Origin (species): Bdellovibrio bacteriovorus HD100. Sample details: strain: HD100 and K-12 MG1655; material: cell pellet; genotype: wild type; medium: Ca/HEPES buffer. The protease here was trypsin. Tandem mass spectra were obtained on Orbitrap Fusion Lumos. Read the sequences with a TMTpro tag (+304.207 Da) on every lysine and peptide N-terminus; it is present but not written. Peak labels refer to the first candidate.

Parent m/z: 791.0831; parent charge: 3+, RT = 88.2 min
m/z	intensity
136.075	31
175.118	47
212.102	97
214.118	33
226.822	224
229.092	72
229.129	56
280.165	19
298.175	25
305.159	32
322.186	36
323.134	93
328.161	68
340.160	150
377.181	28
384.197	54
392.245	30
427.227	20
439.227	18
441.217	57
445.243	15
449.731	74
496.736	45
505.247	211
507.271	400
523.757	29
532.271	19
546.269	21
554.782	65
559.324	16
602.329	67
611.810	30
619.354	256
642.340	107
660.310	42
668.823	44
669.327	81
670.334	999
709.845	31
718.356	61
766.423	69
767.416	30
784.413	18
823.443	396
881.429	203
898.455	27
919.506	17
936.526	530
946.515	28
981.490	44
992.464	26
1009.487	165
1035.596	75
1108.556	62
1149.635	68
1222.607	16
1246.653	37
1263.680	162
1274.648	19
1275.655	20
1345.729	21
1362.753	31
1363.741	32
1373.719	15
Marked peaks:
* 175.118 = y1 +R
* 322.186 = y2 +F
* 619.354 = y5 +PSI
* 766.423 = y6 +F
* 823.443 = y7 +G
* 936.526 = y8 +L
* 1035.596 = y9 +V
* 1149.635 = y10 +N
* 1263.680 = y11 +N
* 1362.753 = y12 +V
* 392.245 = b1 +S
* 507.271 = b2 +D
* 670.334 = b3 +Y
* 881.429 = b5 +PN
* 1009.487 = b6 +Q
* 1108.556 = b7 +V
* 1222.607 = b8 +N
* 305.159 = y2-NH3
* 602.329 = y5-NH3
* 919.506 = y8-NH3
* 1246.653 = y11-NH3
* 1345.729 = y12-NH3
* 981.490 = y17-H2O^2
* 992.464 = b6-NH3
* 642.340 = a3
* 212.102 = int. PN
* 214.118 = int. VN
* 229.092 = int. NN
* 280.165 = int. PSI-H2O
* 298.175 = int. PSI
* 328.161 = int. VNN
* 340.160 = int. PNQ
* 427.227 = int. VNNV
* 439.227 = int. PNQV
* 445.243 = int. FPSI
* 136.075 = imm(Y)
Best match: SDYPNQVNNVLGFPSIFR - confident
Mods: only the fixed ones; Bond coverage: 14 of 17; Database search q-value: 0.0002; Residues the ladder does not order: P4-N5, P14-I16